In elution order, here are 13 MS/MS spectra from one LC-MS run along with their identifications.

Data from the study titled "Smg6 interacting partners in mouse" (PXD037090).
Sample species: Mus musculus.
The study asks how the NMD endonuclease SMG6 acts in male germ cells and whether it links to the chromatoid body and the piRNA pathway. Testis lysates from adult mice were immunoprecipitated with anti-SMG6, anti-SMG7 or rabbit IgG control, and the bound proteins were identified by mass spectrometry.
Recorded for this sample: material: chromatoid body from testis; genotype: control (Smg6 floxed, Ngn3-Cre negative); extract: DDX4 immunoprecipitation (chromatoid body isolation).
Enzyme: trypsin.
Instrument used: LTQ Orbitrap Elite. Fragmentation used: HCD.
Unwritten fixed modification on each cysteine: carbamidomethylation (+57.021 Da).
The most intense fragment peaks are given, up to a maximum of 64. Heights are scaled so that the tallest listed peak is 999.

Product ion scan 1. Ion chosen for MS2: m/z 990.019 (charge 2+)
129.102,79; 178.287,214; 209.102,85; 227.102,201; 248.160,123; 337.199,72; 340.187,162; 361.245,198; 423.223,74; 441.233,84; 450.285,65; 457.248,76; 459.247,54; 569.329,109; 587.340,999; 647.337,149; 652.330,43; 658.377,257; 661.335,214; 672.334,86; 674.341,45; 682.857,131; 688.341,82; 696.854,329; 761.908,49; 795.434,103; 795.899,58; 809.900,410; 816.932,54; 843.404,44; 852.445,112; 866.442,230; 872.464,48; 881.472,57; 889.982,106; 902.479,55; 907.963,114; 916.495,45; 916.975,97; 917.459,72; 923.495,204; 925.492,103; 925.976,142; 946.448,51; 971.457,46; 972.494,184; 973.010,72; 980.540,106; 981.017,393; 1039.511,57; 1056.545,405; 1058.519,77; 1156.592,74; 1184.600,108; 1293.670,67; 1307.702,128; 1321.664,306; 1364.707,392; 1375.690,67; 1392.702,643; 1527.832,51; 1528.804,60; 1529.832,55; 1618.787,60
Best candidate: NSQKVDRLDGAHAPELTK (90%)
Explained intensity: 72%
Cleavages seen: 8 of 17
Source protein: Glutaredoxin-3 (Glrx3, Q9CQM9)
Residues: 95-112
Peak identities:
248.16,y_2
361.25,y_3
587.34,y_5
658.38,y_6
795.43,y_7
923.50,y_9
1307.70,y_12
672.33,b_6
1056.55,b_9
1184.60,b_11
1321.66,b_12
661.34,b_12++
1392.70,b_13
696.85,b_13++
1618.79,b_15
809.90,b_15++
866.44,b_16++
916.98,b_17++
129.10,y_1-H2O
569.33,y_5-H2O
816.93,y_15-NH3++
1039.51,b_9-NH3
652.33,b_12-H2O++
688.34,b_13-NH3++
907.96,b_17-H2O++
1293.67,a_12
1364.71,a_13
981.02,p-H2O++
209.10,int(AH)
227.10,int(PE)
340.19,int(PEL)
441.23,int(PELT)

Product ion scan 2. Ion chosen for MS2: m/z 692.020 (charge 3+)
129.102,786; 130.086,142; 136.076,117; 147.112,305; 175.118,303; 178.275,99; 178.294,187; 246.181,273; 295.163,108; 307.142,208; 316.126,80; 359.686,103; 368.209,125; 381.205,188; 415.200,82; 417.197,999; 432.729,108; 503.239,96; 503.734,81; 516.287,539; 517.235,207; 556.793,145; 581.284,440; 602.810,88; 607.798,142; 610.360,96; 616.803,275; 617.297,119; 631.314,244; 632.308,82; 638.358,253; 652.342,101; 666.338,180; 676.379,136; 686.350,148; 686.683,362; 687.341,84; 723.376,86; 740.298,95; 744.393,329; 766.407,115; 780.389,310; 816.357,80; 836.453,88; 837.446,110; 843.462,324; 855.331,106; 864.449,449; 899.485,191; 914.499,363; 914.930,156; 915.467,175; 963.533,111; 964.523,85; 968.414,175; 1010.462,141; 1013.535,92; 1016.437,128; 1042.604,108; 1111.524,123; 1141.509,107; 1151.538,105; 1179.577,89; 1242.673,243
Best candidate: SPSRPLPEVTDEYKNDVK (90%)
Explained intensity: 29%
Cleavages seen: 9 of 17
Source protein: Lupus La protein homolog (Ssb, P32067)
Residues: 92-109
Peak identities:
147.11,y_1
246.18,y_2
766.41,y_6
1010.46,y_8
1111.52,y_9
638.36,b_6
368.21,b_7++
864.45,b_8
432.73,b_8++
963.53,b_9
1179.58,b_11
914.93,b_16++
129.10,y_1-H2O
130.09,y_1-NH3
610.36,a_6
836.45,a_8
686.35,p-NH3+++
136.08,imm. Y

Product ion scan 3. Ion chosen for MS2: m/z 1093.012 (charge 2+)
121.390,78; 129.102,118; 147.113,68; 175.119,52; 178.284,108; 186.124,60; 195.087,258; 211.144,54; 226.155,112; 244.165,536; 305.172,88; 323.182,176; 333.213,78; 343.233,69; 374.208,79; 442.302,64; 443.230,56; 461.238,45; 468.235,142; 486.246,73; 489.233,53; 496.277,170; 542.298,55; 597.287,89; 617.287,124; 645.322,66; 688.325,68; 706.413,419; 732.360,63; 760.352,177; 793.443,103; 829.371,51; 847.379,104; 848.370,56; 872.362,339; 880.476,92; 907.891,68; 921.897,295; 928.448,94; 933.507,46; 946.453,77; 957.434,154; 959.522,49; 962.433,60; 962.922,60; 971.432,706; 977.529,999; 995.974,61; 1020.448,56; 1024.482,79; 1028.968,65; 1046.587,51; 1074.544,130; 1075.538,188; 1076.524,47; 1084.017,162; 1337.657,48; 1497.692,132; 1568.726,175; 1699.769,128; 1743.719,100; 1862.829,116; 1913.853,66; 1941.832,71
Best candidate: HGKYMACCMLYRGDVVPK (99%)
Explained intensity: 54%
Cleavages seen: 13 of 17
Peak identities:
147.11,y_1
244.17,y_2
343.23,y_3
442.30,y_4
933.51,y_8
1046.59,y_9
1337.66,y_11
1497.69,y_12
1568.73,y_13
1699.77,y_14
1862.83,y_15
995.97,y_16++
1024.48,y_17++
195.09,b_2
323.18,b_3
486.25,b_4
617.29,b_5
688.33,b_6
1743.72,b_14
872.36,b_14++
921.90,b_15++
1941.83,b_16
971.43,b_16++
129.10,y_1-H2O
226.16,y_2-H2O
305.17,b_3-H2O
468.24,b_4-H2O
962.43,b_16-H2O++
962.92,b_16-NH3++
1913.85,a_16
1084.02,p-H2O++
186.12,int(GK)

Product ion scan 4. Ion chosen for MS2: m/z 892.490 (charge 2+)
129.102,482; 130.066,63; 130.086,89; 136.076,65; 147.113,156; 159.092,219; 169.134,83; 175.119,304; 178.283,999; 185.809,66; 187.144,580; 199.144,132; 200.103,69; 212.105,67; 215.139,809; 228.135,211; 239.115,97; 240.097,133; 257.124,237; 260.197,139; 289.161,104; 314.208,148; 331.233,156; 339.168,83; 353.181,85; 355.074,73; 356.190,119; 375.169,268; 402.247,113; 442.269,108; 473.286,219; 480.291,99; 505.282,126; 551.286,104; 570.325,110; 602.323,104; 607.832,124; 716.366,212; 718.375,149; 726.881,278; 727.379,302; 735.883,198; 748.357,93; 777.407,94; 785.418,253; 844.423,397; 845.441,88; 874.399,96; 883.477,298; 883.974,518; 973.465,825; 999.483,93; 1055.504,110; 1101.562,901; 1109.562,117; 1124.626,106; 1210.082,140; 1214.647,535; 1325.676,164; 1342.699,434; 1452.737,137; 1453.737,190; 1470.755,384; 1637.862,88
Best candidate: TLVQQLKEQNEALNR (99%)
Explained intensity: 66%
Cleavages seen: 13 of 14
Source protein: FYVE and coiled-coil domain-containing protein 1 (Fyco1, Q8VDC1)
Residues: 784-798
Peak identities:
175.12,y_1
289.16,y_2
402.25,y_3
473.29,y_4
602.32,y_5
716.37,y_6
844.42,y_7
973.47,y_8
1101.56,y_9
551.29,y_9++
1214.65,y_10
607.83,y_10++
1342.70,y_11
1470.76,y_12
735.88,y_12++
785.42,y_13++
215.14,b_2
314.21,b_3
442.27,b_4
570.33,b_5
1325.68,y_11-NH3
1452.74,y_12-H2O
1453.74,y_12-NH3
726.88,y_12-H2O++
727.38,y_12-NH3++
187.14,a_2
883.48,p-H2O++
883.97,p-NH3++
228.14,int(VQ)
257.12,int(QQ)
356.19,int(VQQ)

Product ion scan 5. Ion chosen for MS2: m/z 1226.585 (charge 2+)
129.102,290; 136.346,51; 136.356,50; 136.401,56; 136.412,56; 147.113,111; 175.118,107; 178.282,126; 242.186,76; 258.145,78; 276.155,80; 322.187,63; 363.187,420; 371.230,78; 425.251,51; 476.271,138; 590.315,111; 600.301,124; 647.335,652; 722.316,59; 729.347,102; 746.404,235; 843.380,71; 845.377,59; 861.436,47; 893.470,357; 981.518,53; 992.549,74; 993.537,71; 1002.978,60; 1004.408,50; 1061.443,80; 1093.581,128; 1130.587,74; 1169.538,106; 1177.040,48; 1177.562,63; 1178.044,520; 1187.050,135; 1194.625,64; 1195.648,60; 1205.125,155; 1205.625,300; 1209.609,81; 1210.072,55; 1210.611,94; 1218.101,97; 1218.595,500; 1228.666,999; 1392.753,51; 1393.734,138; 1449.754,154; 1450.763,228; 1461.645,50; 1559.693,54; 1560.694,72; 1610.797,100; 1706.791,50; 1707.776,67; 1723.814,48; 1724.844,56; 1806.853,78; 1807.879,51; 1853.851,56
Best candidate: LKENDENCGPTTTVFVGNISEK (99%)
Explained intensity: 45%
Cleavages seen: 18 of 21
Source protein: RNA-binding protein 25 (Rbm25, B2RY56)
Residues: 76-97
Peak identities:
147.11,y_1
276.16,y_2
363.19,y_3
476.27,y_4
590.32,y_5
647.34,y_6
746.40,y_7
893.47,y_8
992.55,y_9
1093.58,y_10
1194.63,y_11
1392.75,y_13
1449.75,y_14
1723.81,y_16
242.19,b_2
371.23,b_3
600.30,b_5
729.35,b_6
843.38,b_7
1559.69,b_14
1706.79,b_15
129.10,y_1-H2O
258.15,y_2-H2O
722.32,b_13-NH3++
845.38,b_15-NH3++
1450.76,y_14 M+1
1560.69,b_14 M+1

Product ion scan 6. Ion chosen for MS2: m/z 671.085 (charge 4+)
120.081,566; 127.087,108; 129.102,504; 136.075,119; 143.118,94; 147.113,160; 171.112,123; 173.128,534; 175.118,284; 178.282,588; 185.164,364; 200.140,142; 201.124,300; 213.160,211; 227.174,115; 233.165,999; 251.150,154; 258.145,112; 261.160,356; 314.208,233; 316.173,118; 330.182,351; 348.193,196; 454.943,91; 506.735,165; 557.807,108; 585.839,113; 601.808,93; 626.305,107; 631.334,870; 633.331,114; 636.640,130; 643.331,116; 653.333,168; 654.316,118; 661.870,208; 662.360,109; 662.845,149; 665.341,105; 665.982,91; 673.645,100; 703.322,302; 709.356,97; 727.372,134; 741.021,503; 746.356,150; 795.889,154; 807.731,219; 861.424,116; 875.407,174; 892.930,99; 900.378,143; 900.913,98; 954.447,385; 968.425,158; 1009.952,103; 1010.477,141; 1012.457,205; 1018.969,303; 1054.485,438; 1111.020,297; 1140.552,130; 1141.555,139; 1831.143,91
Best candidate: IFSIIAEGEMHEAIKHEDPCAKR (99%)
Explained intensity: 65%
Cleavages seen: 16 of 22
Source protein: Importin-5 (Ipo5, Q8BKC5)
Residues: 1038-1060
Peak identities:
175.12,y_1
631.33,y_5
316.17,y_5++
746.36,y_6
875.41,y_7
1012.46,y_8
506.74,y_8++
1140.55,y_9
662.85,y_11++
727.37,y_12++
795.89,y_13++
861.42,y_14++
954.45,y_16++
636.64,y_16+++
1018.97,y_17++
1054.49,y_18++
703.32,y_18+++
1111.02,y_19++
741.02,y_19+++
807.73,y_21+++
261.16,b_2
348.19,b_3
1009.95,y_17-H2O++
330.18,b_3-H2O
233.17,a_2
173.13,int(SI-CO)
200.14,int(AK)
201.12,int(SI)
227.17,int(II)
314.21,int(SII)
120.08,imm. F
1141.56,y_9 M+1

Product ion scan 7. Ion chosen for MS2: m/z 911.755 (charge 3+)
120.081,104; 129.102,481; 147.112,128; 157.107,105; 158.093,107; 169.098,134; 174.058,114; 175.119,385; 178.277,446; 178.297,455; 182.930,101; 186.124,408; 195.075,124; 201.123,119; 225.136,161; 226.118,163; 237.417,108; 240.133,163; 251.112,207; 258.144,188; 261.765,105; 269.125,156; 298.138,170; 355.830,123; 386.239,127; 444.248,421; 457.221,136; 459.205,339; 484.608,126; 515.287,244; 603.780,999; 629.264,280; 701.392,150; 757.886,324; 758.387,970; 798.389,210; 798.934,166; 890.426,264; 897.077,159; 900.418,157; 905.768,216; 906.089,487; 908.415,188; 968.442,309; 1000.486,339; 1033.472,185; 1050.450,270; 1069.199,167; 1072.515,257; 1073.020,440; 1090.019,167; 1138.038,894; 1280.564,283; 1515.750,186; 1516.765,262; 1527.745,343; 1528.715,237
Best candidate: (ac)-MERPLENVSSNLDRCPTSMQGNR (90%)
Explained intensity: 32%
Cleavages seen: 7 of 22
Source protein: Nucleolar protein 8 (Nol8, E9QKD1)
Residues: 1-23
Peak identities:
175.12,y_1
890.43,y_8
1050.45,y_9
603.78,y_10++
968.44,y_17++
1138.04,y_20++
174.06,b_1
459.21,b_3
798.39,b_6
157.11,y_1-H2O
158.09,y_1-NH3
457.22,y_4-NH3
905.77,p-H2O+++
906.09,p-NH3+++

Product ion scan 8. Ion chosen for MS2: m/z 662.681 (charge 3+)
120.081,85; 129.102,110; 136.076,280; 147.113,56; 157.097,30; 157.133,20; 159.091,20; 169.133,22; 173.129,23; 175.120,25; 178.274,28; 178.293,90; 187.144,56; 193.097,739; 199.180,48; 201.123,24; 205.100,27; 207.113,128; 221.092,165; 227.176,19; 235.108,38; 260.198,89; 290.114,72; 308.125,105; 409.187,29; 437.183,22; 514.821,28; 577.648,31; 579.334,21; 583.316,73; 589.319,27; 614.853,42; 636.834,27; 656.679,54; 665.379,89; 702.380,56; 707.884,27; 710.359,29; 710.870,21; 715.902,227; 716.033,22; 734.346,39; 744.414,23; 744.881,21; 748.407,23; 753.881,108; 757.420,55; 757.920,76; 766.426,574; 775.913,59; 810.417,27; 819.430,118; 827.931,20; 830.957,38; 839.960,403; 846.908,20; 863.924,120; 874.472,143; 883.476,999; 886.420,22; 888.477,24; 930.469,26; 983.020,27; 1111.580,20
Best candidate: GYSFTTTAEREIVRDIK (99%)
Explained intensity: 78%
Cleavages seen: 9 of 16
Peak identities:
147.11,y_1
260.20,y_2
579.33,y_9++
614.85,y_10++
665.38,y_11++
715.90,y_12++
766.43,y_13++
839.96,y_14++
883.48,y_15++
589.32,y_15+++
221.09,b_2
308.13,b_3
863.92,b_15++
129.10,y_1-H2O
757.42,y_13-H2O++
757.92,y_13-NH3++
830.96,y_14-H2O++
874.47,y_15-H2O++
290.11,b_3-H2O
437.18,b_4-H2O
193.10,a_2
656.68,p-H2O+++
207.11,int(SF-CO)
235.11,int(SF)
120.08,imm. F
136.08,imm. Y

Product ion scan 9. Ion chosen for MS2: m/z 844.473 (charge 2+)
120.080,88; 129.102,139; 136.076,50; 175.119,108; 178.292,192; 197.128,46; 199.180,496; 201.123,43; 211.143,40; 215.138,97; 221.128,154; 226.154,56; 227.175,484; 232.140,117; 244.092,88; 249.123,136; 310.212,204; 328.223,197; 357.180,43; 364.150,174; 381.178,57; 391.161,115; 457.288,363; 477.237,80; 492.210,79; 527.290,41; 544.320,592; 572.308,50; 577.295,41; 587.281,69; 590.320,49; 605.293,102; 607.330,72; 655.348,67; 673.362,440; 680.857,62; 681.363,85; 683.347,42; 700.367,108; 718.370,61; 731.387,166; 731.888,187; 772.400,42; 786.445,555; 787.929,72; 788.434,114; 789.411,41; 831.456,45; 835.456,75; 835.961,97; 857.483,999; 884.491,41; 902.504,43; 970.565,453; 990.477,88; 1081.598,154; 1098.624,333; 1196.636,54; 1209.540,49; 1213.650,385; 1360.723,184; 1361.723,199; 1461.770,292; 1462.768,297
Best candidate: ILTFDQLALESPKGR (99%)
Explained intensity: 89%
Cleavages seen: 13 of 14
Source protein: Large ribosomal subunit protein eL18 (Rpl18, P35980)
Residues: 120-134
Peak identities:
175.12,y_1
232.14,y_2
457.29,y_4
544.32,y_5
673.36,y_6
786.45,y_7
857.48,y_8
970.57,y_9
1098.62,y_10
1213.65,y_11
607.33,y_11++
1360.72,y_12
680.86,y_12++
1461.77,y_13
731.39,y_13++
787.93,y_14++
227.18,b_2
328.22,b_3
590.32,b_5
718.37,b_6
831.46,b_7
902.50,b_8
527.29,y_5-NH3
655.35,y_6-H2O
1081.60,y_10-NH3
1196.64,y_11-NH3
310.21,b_3-H2O
572.31,b_5-H2O
700.37,b_6-H2O
884.49,b_8-H2O
199.18,a_2
835.96,p-NH3++
197.13,int(LT-H2O)
215.14,int(LT)
221.13,int(TF-CO)
226.15,int(PK)
244.09,int(DQ)
249.12,int(TF)
364.15,int(TFD)
391.16,int(FDQ)
477.24,int(LTFD)
492.21,int(TFDQ)
120.08,imm. F
681.36,y_12++ M+1
731.89,y_13++ M+1
788.43,y_14++ M+1
1361.72,y_12 M+1
1462.77,y_13 M+1

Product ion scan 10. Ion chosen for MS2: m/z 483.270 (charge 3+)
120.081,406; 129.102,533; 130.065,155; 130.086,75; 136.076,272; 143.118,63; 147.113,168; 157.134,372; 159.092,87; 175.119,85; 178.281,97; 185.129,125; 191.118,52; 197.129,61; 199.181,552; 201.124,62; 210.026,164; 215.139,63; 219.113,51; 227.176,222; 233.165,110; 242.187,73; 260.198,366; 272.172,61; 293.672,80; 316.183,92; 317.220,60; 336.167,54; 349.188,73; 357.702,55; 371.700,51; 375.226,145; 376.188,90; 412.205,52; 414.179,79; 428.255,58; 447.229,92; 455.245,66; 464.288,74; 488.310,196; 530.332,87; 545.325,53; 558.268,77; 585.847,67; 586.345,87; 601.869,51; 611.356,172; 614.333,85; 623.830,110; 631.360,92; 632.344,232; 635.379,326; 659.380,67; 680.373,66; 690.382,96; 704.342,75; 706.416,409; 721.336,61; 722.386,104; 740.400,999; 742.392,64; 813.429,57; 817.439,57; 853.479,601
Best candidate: ALKDWQAFLDLK (99%)
Explained intensity: 43%
Cleavages seen: 9 of 11
Peak identities:
147.11,y_1
260.20,y_2
375.23,y_3
488.31,y_4
635.38,y_5
706.42,y_6
632.34,y_10++
185.13,b_2
428.26,b_4
614.33,b_5
742.39,b_6
371.70,b_6++
813.43,b_7
129.10,y_1-H2O
130.09,y_1-NH3
242.19,y_2-H2O
623.83,y_10-NH3++
680.37,y_11-NH3++
157.13,a_2
376.19,int(FLD)
558.27,int(KDWQ)
120.08,imm. F
159.09,imm. W

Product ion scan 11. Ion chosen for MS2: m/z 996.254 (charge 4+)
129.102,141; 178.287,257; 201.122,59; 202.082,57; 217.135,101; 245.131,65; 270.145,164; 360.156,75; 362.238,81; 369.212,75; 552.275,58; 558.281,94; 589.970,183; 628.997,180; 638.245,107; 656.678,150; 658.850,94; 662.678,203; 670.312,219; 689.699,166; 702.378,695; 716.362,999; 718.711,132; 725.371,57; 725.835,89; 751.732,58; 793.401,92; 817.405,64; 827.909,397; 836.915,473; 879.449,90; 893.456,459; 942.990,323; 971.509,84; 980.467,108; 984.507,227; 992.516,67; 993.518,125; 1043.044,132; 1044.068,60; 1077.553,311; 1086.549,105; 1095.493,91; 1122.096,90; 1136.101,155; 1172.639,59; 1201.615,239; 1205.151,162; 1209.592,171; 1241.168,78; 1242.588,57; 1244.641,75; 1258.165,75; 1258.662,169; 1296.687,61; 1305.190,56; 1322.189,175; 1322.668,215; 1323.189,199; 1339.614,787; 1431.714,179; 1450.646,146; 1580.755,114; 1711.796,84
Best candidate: RYCVRPNSGIIDPGSIVTVSVMLQPFDYDPNEKSK (99%)
Explained intensity: 74%
Cleavages seen: 17 of 34
Source protein: Vesicle-associated membrane protein-associated protein A (Vapa, Q9WV55)
Residues: 58-92
Peak identities:
362.24,y_3
702.38,y_6
817.41,y_7
980.47,y_8
1095.49,y_9
1339.61,y_11
670.31,y_11++
1580.76,y_13
1711.80,y_14
658.85,b_11++
1431.71,b_12
716.36,b_12++
793.40,b_14++
836.92,b_15++
558.28,b_15+++
893.46,b_16++
942.99,b_17++
629.00,b_17+++
993.52,b_18++
662.68,b_18+++
1043.04,b_19++
1136.10,b_21++
1201.62,b_22++
1258.17,b_23++
1322.19,b_24++
129.10,y_1-H2O
1450.65,y_12-NH3
725.84,y_12-NH3++
827.91,b_15-H2O++
984.51,b_18-H2O++
1077.55,b_20-H2O++
201.12,int(SI)
202.08,int(NS)
217.14,int(ML-CO)
245.13,int(ML)
360.16,int(PFD)
638.25,int(PFDYD)
1258.66,b_23++ M+1

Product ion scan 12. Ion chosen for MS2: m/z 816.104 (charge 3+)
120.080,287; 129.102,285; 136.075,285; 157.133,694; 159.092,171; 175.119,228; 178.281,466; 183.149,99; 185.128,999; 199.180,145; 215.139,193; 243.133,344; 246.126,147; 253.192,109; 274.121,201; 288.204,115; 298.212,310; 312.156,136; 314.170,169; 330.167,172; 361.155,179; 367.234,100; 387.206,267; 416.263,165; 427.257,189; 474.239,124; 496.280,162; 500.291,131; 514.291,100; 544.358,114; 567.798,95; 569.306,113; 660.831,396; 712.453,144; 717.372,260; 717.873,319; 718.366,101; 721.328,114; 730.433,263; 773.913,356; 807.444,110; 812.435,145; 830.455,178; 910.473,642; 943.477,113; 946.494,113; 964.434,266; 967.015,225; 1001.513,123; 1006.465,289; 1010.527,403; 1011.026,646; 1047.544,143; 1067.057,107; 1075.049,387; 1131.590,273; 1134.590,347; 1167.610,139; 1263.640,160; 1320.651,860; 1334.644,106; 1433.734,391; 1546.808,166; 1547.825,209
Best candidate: LALESICLLLGESTTDWKQIR (99%)
Explained intensity: 77%
Cleavages seen: 17 of 20
Source protein: Cytoplasmic dynein 1 heavy chain 1 (Dync1h1, Q9JHU4)
Residues: 3317-3337
Peak identities:
175.12,y_1
288.20,y_2
416.26,y_3
544.36,y_4
730.43,y_5
1047.54,y_8
1134.59,y_9
567.80,y_9++
1263.64,y_10
1320.65,y_11
660.83,y_11++
1433.73,y_12
717.37,y_12++
1546.81,y_13
773.91,y_13++
830.46,y_14++
910.47,y_15++
967.02,y_16++
1010.53,y_17++
1075.05,y_18++
1131.59,y_19++
185.13,b_2
298.21,b_3
427.26,b_4
514.29,b_5
1001.51,y_17-H2O++
496.28,b_5-H2O
157.13,a_2
215.14,int(LE-CO)
243.13,int(LE)
246.13,int(IC-CO)
274.12,int(IC)
312.16,int(LES-H2O)
314.17,int(ALE)
330.17,int(LES)
361.16,int(SIC)
387.21,int(ICL)
474.24,int(SICL)
500.29,int(ICLL)
159.09,imm. W
717.87,y_12++ M+1
1011.03,y_17++ M+1
1547.83,y_13 M+1

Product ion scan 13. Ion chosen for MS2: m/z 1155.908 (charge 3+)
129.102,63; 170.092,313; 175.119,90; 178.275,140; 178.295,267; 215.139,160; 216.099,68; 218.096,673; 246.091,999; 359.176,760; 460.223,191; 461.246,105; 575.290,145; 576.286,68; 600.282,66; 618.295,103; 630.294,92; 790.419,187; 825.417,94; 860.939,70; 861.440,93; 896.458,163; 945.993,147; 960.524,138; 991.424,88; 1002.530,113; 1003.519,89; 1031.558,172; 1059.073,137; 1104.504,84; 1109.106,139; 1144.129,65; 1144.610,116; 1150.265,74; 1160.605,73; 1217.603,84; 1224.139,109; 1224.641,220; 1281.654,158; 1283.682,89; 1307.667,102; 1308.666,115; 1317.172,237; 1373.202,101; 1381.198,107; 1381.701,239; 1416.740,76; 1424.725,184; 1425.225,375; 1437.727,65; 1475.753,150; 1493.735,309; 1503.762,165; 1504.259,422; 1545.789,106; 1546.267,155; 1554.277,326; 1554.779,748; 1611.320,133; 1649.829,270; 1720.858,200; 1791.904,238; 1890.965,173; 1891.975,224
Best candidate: NMITGTSQADCAVLIVAAGVGEFEAGISKNGQTR (99%)
Explained intensity: 80%
Cleavages seen: 24 of 33
Peak identities:
175.12,y_1
461.25,y_4
575.29,y_5
790.42,y_7
960.52,y_9
1031.56,y_10
1160.61,y_11
1307.67,y_12
1493.74,y_14
1649.83,y_16
825.42,y_16++
1720.86,y_17
860.94,y_17++
1791.90,y_18
896.46,y_18++
1890.97,y_19
945.99,y_19++
1002.53,y_20++
1059.07,y_21++
1144.13,y_23++
1224.14,y_24++
1281.65,y_25++
1317.17,y_26++
1381.20,y_27++
1424.73,y_28++
1503.76,y_30++
1554.28,y_31++
246.09,b_2
359.18,b_3
460.22,b_4
618.30,b_6
1308.67,y_26-NH3++
600.28,b_6-H2O
218.10,a_2
215.14,int(IT)
216.10,int(SQ)
861.44,y_17++ M+1
1224.64,y_24++ M+1
1381.70,y_27++ M+1
1425.23,y_28++ M+1
1504.26,y_30++ M+1
1554.78,y_31++ M+1
1891.98,y_19 M+1